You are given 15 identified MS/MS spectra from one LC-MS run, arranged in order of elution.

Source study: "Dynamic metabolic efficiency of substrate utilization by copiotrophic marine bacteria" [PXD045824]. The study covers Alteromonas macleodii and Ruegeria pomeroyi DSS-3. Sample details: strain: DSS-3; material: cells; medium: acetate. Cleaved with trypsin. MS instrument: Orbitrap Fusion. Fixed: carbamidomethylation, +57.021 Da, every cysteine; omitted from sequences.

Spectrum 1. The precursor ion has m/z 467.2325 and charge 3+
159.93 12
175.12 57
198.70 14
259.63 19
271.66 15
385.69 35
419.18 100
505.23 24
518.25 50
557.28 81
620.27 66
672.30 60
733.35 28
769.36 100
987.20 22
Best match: HGSHVLPDSSAHR
Match probability: 99%
Peaks accounted for:
159.93 12 unassigned
175.12 57 y(1)
198.70 14 unassigned
259.63 19 b(5)++
271.66 15 unassigned
385.69 35 unassigned
419.18 100 b(4)
505.23 24 unassigned
518.25 50 b(5)
557.28 81 y(5)
620.27 66 unassigned
672.30 60 y(6)
733.35 28 unassigned
769.36 100 y(7)
987.20 22 unassigned

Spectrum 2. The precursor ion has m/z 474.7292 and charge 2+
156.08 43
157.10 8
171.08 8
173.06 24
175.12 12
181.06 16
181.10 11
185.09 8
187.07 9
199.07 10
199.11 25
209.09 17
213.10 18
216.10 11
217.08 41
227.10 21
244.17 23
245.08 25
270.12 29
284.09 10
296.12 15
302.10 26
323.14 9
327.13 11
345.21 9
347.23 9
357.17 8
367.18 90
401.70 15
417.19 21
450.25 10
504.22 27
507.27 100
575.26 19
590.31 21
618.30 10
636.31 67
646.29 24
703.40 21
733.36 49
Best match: AGSPEGGAFR
Match probability: 99%
Peaks accounted for:
156.08 43 unassigned
157.10 8 unassigned
171.08 8 unassigned
173.06 24 unassigned
175.12 12 y(1)
181.06 16 unassigned
181.10 11 unassigned
185.09 8 unassigned
187.07 9 unassigned
199.07 10 unassigned
199.11 25 unassigned
209.09 17 unassigned
213.10 18 unassigned
216.10 11 b(3)
217.08 41 unassigned
227.10 21 unassigned
244.17 23 unassigned
245.08 25 unassigned
270.12 29 unassigned
284.09 10 unassigned
296.12 15 unassigned
302.10 26 unassigned
323.14 9 unassigned
327.13 11 unassigned
345.21 9 unassigned
347.23 9 unassigned
357.17 8 unassigned
367.18 90 y(7)++
401.70 15 y(8)-H2O++
417.19 21 unassigned
450.25 10 y(4)
504.22 27 unassigned
507.27 100 y(5)
575.26 19 unassigned
590.31 21 unassigned
618.30 10 y(6)-H2O
636.31 67 y(6)
646.29 24 unassigned
703.40 21 unassigned
733.36 49 y(7)

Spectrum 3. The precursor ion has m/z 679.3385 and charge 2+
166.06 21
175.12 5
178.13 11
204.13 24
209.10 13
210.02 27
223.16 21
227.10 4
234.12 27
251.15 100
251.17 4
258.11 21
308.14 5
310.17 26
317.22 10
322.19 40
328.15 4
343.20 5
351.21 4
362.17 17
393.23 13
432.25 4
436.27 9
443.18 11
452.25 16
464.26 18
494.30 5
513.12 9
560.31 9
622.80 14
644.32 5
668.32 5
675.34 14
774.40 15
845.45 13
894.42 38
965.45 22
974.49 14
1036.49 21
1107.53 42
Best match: LHAAAPETDTFGK
Match probability: 99%
Peaks accounted for:
166.06 21 unassigned
175.12 5 unassigned
178.13 11 unassigned
204.13 24 y(2)
209.10 13 int(HA)
210.02 27 unassigned
223.16 21 a(2)
227.10 4 int(PE)
234.12 27 unassigned
251.15 100 b(2)
251.17 4 unassigned
258.11 21 unassigned
308.14 5 unassigned
310.17 26 unassigned
317.22 10 unassigned
322.19 40 b(3)
328.15 4 int(PET)
343.20 5 unassigned
351.21 4 y(3)
362.17 17 unassigned
393.23 13 b(4)
432.25 4 unassigned
436.27 9 a(5)
443.18 11 int(PETD)
452.25 16 y(4)
464.26 18 b(5)
494.30 5 unassigned
513.12 9 unassigned
560.31 9 unassigned
622.80 14 y(12)++
644.32 5 unassigned
668.32 5 y(6)
675.34 14 unassigned
774.40 15 unassigned
845.45 13 unassigned
894.42 38 y(8)
965.45 22 y(9)
974.49 14 unassigned
1036.49 21 y(10)
1107.53 42 y(11)

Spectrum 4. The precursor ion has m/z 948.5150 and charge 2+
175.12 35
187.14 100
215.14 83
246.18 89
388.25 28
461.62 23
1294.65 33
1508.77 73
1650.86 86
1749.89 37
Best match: TIAAEINARPEQVDAAVK
Match probability: 90%
Peaks accounted for:
175.12 35 unassigned
187.14 100 a(2)
215.14 83 b(2)
246.18 89 y(2)
388.25 28 y(4)
461.62 23 unassigned
1294.65 33 b(12)
1508.77 73 b(14)
1650.86 86 b(16)
1749.89 37 b(17)

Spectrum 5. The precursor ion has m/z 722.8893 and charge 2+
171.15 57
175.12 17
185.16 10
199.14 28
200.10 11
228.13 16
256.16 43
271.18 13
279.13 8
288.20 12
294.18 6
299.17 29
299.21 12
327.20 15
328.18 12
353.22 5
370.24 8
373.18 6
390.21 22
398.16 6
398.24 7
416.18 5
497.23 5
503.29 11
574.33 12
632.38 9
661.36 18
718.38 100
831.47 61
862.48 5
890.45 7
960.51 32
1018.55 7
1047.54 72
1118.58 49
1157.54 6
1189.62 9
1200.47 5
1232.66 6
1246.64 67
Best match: VVGAASEIGSAISQR
Match probability: 99%
Peaks accounted for:
171.15 57 a(2)
175.12 17 y(1)
185.16 10 unassigned
199.14 28 b(2)
200.10 11 int(GAA)
228.13 16 int(VGA)
256.16 43 b(3)
271.18 13 unassigned
279.13 8 unassigned
288.20 12 unassigned
294.18 6 unassigned
299.17 29 int(VGAA)
299.21 12 a(4)
327.20 15 b(4)
328.18 12 unassigned
353.22 5 unassigned
370.24 8 a(5)
373.18 6 y(3)-NH3
390.21 22 y(3)
398.16 6 unassigned
398.24 7 b(5)
416.18 5 unassigned
497.23 5 unassigned
503.29 11 y(4)
574.33 12 y(5)
632.38 9 unassigned
661.36 18 y(6)
718.38 100 y(7)
831.47 61 y(8)
862.48 5 unassigned
890.45 7 unassigned
960.51 32 y(9)
1018.55 7 unassigned
1047.54 72 y(10)
1118.58 49 y(11)
1157.54 6 unassigned
1189.62 9 y(12)
1200.47 5 unassigned
1232.66 6 unassigned
1246.64 67 y(13)

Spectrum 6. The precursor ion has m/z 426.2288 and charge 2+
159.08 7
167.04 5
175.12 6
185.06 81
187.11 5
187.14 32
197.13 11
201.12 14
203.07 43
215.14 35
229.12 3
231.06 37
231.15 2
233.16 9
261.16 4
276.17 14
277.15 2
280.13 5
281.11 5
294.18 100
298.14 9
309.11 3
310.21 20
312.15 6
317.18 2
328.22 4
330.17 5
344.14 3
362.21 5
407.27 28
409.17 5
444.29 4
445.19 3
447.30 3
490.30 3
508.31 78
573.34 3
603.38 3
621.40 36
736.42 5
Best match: DDITLFK
Match probability: 99%
Peaks accounted for:
159.08 7 unassigned
167.04 5 unassigned
175.12 6 unassigned
185.06 81 unassigned
187.11 5 unassigned
187.14 32 int(IT-CO)
197.13 11 int(IT-H2O)
201.12 14 int(DI-CO)
203.07 43 a(2)
215.14 35 int(IT)
229.12 3 int(DI)
231.06 37 b(2)
231.15 2 unassigned
233.16 9 int(LF-CO)
261.16 4 int(LF)
276.17 14 y(2)-H2O
277.15 2 unassigned
280.13 5 unassigned
281.11 5 unassigned
294.18 100 y(2)
298.14 9 unassigned
309.11 3 unassigned
310.21 20 int(ITL-H2O)
312.15 6 int(DIT-H2O)
317.18 2 unassigned
328.22 4 int(ITL)
330.17 5 int(DIT)
344.14 3 b(3)
362.21 5 int(TLF)
407.27 28 y(3)
409.17 5 unassigned
444.29 4 unassigned
445.19 3 b(4)
447.30 3 unassigned
490.30 3 y(4)-H2O
508.31 78 y(4)
573.34 3 unassigned
603.38 3 y(5)-H2O
621.40 36 y(5)
736.42 5 y(6)

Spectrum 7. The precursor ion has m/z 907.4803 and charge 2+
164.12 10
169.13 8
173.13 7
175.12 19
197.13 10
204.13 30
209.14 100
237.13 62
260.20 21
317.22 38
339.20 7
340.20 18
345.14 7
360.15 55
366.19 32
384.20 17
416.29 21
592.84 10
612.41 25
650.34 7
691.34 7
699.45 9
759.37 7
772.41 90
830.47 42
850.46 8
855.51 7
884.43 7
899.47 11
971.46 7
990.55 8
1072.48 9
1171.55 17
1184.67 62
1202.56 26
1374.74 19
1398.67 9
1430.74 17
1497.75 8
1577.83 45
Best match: HVFGPGGTAQYSPVVLGK
Match probability: 90%
Peaks accounted for:
164.12 10 unassigned
169.13 8 int(PV-CO)
173.13 7 unassigned
175.12 19 unassigned
197.13 10 int(PV)
204.13 30 y(2)
209.14 100 a(2)
237.13 62 b(2)
260.20 21 unassigned
317.22 38 y(3)
339.20 7 unassigned
340.20 18 unassigned
345.14 7 unassigned
360.15 55 unassigned
366.19 32 b(3)-H2O
384.20 17 b(3)
416.29 21 y(4)
592.84 10 unassigned
612.41 25 y(6)
650.34 7 unassigned
691.34 7 unassigned
699.45 9 y(7)
759.37 7 unassigned
772.41 90 unassigned
830.47 42 unassigned
850.46 8 unassigned
855.51 7 unassigned
884.43 7 unassigned
899.47 11 unassigned
971.46 7 unassigned
990.55 8 y(9)
1072.48 9 unassigned
1171.55 17 unassigned
1184.67 62 unassigned
1202.56 26 b(12)
1374.74 19 unassigned
1398.67 9 b(14)
1430.74 17 unassigned
1497.75 8 b(15)
1577.83 45 y(16)

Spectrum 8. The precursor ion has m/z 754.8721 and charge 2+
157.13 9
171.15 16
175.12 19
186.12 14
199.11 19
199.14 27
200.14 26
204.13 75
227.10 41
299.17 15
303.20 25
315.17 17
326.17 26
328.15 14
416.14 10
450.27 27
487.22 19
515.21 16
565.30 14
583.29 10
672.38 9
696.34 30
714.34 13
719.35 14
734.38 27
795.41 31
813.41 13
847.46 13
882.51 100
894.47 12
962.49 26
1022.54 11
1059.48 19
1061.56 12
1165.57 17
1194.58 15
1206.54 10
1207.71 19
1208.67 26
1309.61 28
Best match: AKDGDQVVMDFVGK
Match probability: 99%
Peaks accounted for:
157.13 9 unassigned
171.15 16 int(VV-CO)
175.12 19 unassigned
186.12 14 y(2)-H2O
199.11 19 unassigned
199.14 27 int(VV)
200.14 26 b(2)
204.13 75 y(2)
227.10 41 unassigned
299.17 15 unassigned
303.20 25 y(3)
315.17 17 b(3)
326.17 26 unassigned
328.15 14 unassigned
416.14 10 int(DGDQ)
450.27 27 y(4)
487.22 19 b(5)
515.21 16 unassigned
565.30 14 y(5)
583.29 10 unassigned
672.38 9 unassigned
696.34 30 y(6)
714.34 13 b(7)
719.35 14 y(13)++
734.38 27 unassigned
795.41 31 y(7)
813.41 13 b(8)
847.46 13 unassigned
882.51 100 unassigned
894.47 12 y(8)
962.49 26 unassigned
1022.54 11 y(9)
1059.48 19 b(10)
1061.56 12 unassigned
1165.57 17 unassigned
1194.58 15 y(11)
1206.54 10 b(11)
1207.71 19 unassigned
1208.67 26 unassigned
1309.61 28 y(12)
Apparently also in the isolation window: LGQFVDIGGTSGTVR, 2+, precursor 753.90. Ions: y(1) = 175.12; b(3) = 299.17; y(8) = 734.38; y(10) = 962.49; y(11) = 1061.56

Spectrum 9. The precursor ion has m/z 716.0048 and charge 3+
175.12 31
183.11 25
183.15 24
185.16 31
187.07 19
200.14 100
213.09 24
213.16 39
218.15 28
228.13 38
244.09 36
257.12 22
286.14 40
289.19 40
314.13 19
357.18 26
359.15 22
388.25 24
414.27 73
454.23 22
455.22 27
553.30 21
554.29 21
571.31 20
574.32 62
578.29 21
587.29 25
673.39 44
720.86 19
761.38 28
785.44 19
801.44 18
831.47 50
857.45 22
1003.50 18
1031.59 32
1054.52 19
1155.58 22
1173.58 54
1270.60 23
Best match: NIEYADGLDTGSHDLQLER
Match probability: 90%
Peaks accounted for:
175.12 31 y(1)
183.11 25 unassigned
183.15 24 unassigned
185.16 31 unassigned
187.07 19 unassigned
200.14 100 a(2)
213.09 24 unassigned
213.16 39 unassigned
218.15 28 unassigned
228.13 38 b(2)
244.09 36 int(ADG)
257.12 22 unassigned
286.14 40 int(DGL)
289.19 40 unassigned
314.13 19 unassigned
357.18 26 b(3)
359.15 22 unassigned
388.25 24 unassigned
414.27 73 unassigned
454.23 22 unassigned
455.22 27 unassigned
553.30 21 unassigned
554.29 21 unassigned
571.31 20 unassigned
574.32 62 unassigned
578.29 21 y(10)++
587.29 25 unassigned
673.39 44 unassigned
720.86 19 y(13)++
761.38 28 unassigned
785.44 19 unassigned
801.44 18 unassigned
831.47 50 unassigned
857.45 22 unassigned
1003.50 18 unassigned
1031.59 32 unassigned
1054.52 19 y(9)
1155.58 22 y(10)
1173.58 54 unassigned
1270.60 23 y(11)

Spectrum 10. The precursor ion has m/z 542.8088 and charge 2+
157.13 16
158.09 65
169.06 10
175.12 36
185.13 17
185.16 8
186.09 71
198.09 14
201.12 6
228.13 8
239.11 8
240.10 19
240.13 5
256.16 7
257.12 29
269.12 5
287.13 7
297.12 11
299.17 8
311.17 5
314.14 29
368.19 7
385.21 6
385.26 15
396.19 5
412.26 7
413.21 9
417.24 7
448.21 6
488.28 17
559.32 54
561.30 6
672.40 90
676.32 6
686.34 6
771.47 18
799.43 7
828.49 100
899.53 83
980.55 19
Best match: NAAGVIAAIER
Match probability: 99%
Peaks accounted for:
157.13 16 int(IA-CO)
158.09 65 a(2)
169.06 10 b(2)-NH3
175.12 36 y(1)
185.13 17 int(IA)
185.16 8 unassigned
186.09 71 b(2)
198.09 14 unassigned
201.12 6 unassigned
228.13 8 int(AGV)
239.11 8 b(3)-H2O
240.10 19 b(3)-NH3
240.13 5 unassigned
256.16 7 int(IAA)
257.12 29 b(3)
269.12 5 unassigned
287.13 7 y(2)-NH3
297.12 11 b(4)-NH3
299.17 8 int(AAGV)
311.17 5 unassigned
314.14 29 b(4)
368.19 7 unassigned
385.21 6 unassigned
385.26 15 unassigned
396.19 5 b(5)-NH3
412.26 7 unassigned
413.21 9 b(5)
417.24 7 y(3)
448.21 6 unassigned
488.28 17 y(4)
559.32 54 y(5)
561.30 6 unassigned
672.40 90 y(6)
676.32 6 unassigned
686.34 6 unassigned
771.47 18 y(7)
799.43 7 unassigned
828.49 100 y(8)
899.53 83 y(9)
980.55 19 unassigned

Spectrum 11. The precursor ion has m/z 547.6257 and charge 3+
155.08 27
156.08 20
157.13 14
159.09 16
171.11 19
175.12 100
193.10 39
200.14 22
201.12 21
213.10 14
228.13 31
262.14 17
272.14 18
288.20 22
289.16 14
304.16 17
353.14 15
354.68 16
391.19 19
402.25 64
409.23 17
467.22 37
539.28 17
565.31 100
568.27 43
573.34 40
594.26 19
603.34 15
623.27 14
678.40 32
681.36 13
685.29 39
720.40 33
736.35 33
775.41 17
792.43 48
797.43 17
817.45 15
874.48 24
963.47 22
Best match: YSKDEILNIYLNR
Match probability: 99%
Peaks accounted for:
155.08 27 unassigned
156.08 20 unassigned
157.13 14 unassigned
159.09 16 unassigned
171.11 19 unassigned
175.12 100 y(1)
193.10 39 unassigned
200.14 22 int(LN-CO)
201.12 21 unassigned
213.10 14 unassigned
228.13 31 int(LN)
262.14 17 unassigned
272.14 18 y(2)-NH3
288.20 22 unassigned
289.16 14 y(2)
304.16 17 unassigned
353.14 15 unassigned
354.68 16 unassigned
391.19 19 unassigned
402.25 64 y(3)
409.23 17 unassigned
467.22 37 unassigned
539.28 17 unassigned
565.31 100 y(4)
568.27 43 unassigned
573.34 40 unassigned
594.26 19 unassigned
603.34 15 unassigned
623.27 14 b(5)
678.40 32 y(5)
681.36 13 unassigned
685.29 39 unassigned
720.40 33 unassigned
736.35 33 b(6)
775.41 17 y(6)-NH3
792.43 48 y(6)
797.43 17 unassigned
817.45 15 unassigned
874.48 24 unassigned
963.47 22 b(8)

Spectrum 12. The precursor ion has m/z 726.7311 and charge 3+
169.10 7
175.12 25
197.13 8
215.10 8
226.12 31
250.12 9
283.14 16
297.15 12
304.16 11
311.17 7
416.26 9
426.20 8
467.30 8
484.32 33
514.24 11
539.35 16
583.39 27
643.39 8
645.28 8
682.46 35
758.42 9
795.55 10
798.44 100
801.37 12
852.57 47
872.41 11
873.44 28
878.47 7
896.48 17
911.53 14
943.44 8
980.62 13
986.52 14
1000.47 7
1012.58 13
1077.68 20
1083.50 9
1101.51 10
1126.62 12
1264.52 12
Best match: NYVHMGVAAGTPQGLVVPVIR
Match probability: 99%
Peaks accounted for:
169.10 7 unassigned
175.12 25 y(1)
197.13 8 int(VP)
215.10 8 unassigned
226.12 31 int(PQ)
250.12 9 a(2)
283.14 16 int(PQG)
297.15 12 unassigned
304.16 11 unassigned
311.17 7 unassigned
416.26 9 unassigned
426.20 8 unassigned
467.30 8 y(4)-NH3
484.32 33 y(4)
514.24 11 b(4)
539.35 16 y(10)++
583.39 27 y(5)
643.39 8 unassigned
645.28 8 b(5)
682.46 35 y(6)
758.42 9 unassigned
795.55 10 y(7)
798.44 100 unassigned
801.37 12 b(7)
852.57 47 y(8)
872.41 11 b(8)
873.44 28 unassigned
878.47 7 unassigned
896.48 17 unassigned
911.53 14 unassigned
943.44 8 b(9)
980.62 13 y(9)
986.52 14 unassigned
1000.47 7 b(10)
1012.58 13 unassigned
1077.68 20 y(10)
1083.50 9 b(11)-H2O
1101.51 10 b(11)
1126.62 12 unassigned
1264.52 12 unassigned
Apparently also in the isolation window: ADERPLLTPAQIDDNIAGIR, 3+, precursor 726.72. Ions: y(4) = 416.26; y(6) = 643.39; y(7) = 758.42; y(8) = 873.44; b(8) = 896.48; y(9) = 986.52

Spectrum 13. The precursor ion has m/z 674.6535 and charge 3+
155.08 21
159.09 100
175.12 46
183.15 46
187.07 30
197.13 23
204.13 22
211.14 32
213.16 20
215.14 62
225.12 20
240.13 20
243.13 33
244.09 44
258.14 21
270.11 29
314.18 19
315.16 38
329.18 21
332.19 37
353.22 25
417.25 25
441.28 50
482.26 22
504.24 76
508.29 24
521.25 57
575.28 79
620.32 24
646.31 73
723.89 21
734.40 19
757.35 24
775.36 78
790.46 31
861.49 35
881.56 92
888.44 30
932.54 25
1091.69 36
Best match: EIGVTMTSEWLEAAGDQGK
Match probability: 90%
Peaks accounted for:
155.08 21 unassigned
159.09 100 Imm-W
175.12 46 unassigned
183.15 46 unassigned
187.07 30 unassigned
197.13 23 unassigned
204.13 22 y(2)
211.14 32 unassigned
213.16 20 unassigned
215.14 62 a(2)
225.12 20 b(2)-H2O
240.13 20 int(GVT-H2O)
243.13 33 b(2)
244.09 44 int(DQ)
258.14 21 int(GVT)
270.11 29 unassigned
314.18 19 y(3)-H2O
315.16 38 y(3)-NH3
329.18 21 unassigned
332.19 37 y(3)
353.22 25 unassigned
417.25 25 unassigned
441.28 50 unassigned
482.26 22 b(5)-H2O
504.24 76 y(5)
508.29 24 unassigned
521.25 57 unassigned
575.28 79 y(6)
620.32 24 unassigned
646.31 73 y(7)
723.89 21 unassigned
734.40 19 unassigned
757.35 24 y(8)-H2O
775.36 78 y(8)
790.46 31 unassigned
861.49 35 unassigned
881.56 92 unassigned
888.44 30 y(9)
932.54 25 unassigned
1091.69 36 unassigned

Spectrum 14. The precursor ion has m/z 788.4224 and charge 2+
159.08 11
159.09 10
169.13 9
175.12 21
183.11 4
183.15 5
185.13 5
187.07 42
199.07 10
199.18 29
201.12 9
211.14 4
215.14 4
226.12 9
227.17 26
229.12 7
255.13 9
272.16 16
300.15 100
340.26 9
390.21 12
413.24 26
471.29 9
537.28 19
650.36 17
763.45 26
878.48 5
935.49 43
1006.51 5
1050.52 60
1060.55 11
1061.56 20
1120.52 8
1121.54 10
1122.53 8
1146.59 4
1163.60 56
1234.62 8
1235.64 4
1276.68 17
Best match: DALLLDGDLLFNTR
Match probability: 99%
Peaks accounted for:
159.08 11 a(2)
159.09 10 unassigned
169.13 9 unassigned
175.12 21 y(1)
183.11 4 unassigned
183.15 5 unassigned
185.13 5 int(AL)
187.07 42 b(2)
199.07 10 unassigned
199.18 29 int(LL-CO)
201.12 9 int(LD-CO)
211.14 4 unassigned
215.14 4 unassigned
226.12 9 unassigned
227.17 26 int(LL)
229.12 7 int(LD)
255.13 9 unassigned
272.16 16 a(3)
300.15 100 b(3)
340.26 9 int(LLL)
390.21 12 y(3)
413.24 26 b(4)
471.29 9 unassigned
537.28 19 y(4)
650.36 17 y(5)
763.45 26 y(6)
878.48 5 y(7)
935.49 43 y(8)
1006.51 5 unassigned
1050.52 60 y(9)
1060.55 11 unassigned
1061.56 20 unassigned
1120.52 8 unassigned
1121.54 10 unassigned
1122.53 8 unassigned
1146.59 4 y(10)-NH3
1163.60 56 y(10)
1234.62 8 unassigned
1235.64 4 unassigned
1276.68 17 y(11)

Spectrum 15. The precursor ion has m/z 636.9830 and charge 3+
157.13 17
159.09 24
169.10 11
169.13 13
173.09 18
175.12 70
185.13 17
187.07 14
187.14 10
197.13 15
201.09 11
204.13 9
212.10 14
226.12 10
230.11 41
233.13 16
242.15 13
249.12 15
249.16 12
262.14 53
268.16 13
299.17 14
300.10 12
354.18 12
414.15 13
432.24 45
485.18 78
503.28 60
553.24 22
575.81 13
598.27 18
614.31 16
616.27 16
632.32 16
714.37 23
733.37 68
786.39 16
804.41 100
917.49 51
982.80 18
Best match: EGMNALFTQIATEAGIDK
Match probability: 99%
Peaks accounted for:
157.13 17 int(AL-CO)
159.09 24 unassigned
169.10 11 unassigned
169.13 13 unassigned
173.09 18 int(AT)
175.12 70 unassigned
185.13 17 int(AL)
187.07 14 b(2)
187.14 10 unassigned
197.13 15 unassigned
201.09 11 int(EA)
204.13 9 unassigned
212.10 14 int(TQ-H2O)
226.12 10 unassigned
230.11 41 int(TQ)
233.13 16 unassigned
242.15 13 int(QI)
249.12 15 int(FT)
249.16 12 unassigned
262.14 53 y(2)
268.16 13 unassigned
299.17 14 int(NAL)
300.10 12 b(3)-H2O
354.18 12 unassigned
414.15 13 b(4)-H2O
432.24 45 y(4)
485.18 78 b(5)-H2O
503.28 60 y(5)
553.24 22 unassigned
575.81 13 unassigned
598.27 18 b(6)-H2O
614.31 16 y(6)-H2O
616.27 16 b(6)
632.32 16 y(6)
714.37 23 unassigned
733.37 68 y(7)
786.39 16 y(8)-H2O
804.41 100 y(8)
917.49 51 y(9)
982.80 18 unassigned